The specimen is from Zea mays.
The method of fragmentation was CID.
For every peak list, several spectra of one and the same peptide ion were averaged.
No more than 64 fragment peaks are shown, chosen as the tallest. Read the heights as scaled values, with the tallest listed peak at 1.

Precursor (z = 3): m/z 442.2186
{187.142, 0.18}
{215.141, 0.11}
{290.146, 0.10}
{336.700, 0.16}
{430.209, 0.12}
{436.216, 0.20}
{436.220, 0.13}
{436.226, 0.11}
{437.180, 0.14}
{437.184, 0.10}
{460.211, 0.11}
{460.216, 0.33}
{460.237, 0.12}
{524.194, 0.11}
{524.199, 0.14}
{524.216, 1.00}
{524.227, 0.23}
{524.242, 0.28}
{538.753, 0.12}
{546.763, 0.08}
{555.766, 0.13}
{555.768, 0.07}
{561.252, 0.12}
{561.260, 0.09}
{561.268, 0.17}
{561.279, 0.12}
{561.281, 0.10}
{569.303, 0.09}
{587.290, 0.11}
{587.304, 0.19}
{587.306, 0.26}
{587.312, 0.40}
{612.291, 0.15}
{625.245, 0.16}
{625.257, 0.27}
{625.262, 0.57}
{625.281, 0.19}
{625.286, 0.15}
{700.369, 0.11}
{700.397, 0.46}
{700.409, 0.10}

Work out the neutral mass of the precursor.
1323.634 Da [(m/z − 1.00728) × 3].

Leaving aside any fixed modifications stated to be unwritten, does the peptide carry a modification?
The answer is yes: oxidation on M9.

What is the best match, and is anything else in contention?
1) TLKDELTSM(ox)DR 99%

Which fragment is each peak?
{"a2": 187.142, "b2": 215.141, "y2": 290.146, "prec-18^3+": 436.216, "b8-17^2+": 436.226, "y3": 437.180, "y4-64": 460.216, "y4": 524.216, "y9-18^2+": 546.763, "y9^2+": 555.766, "y5-64": 561.268, "b5-18": 569.303, "b5": 587.304, "y10^2+": 612.291, "y5": 625.262, "b6": 700.397}

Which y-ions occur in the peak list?
y2, y3, y4, y5, y9 and y10.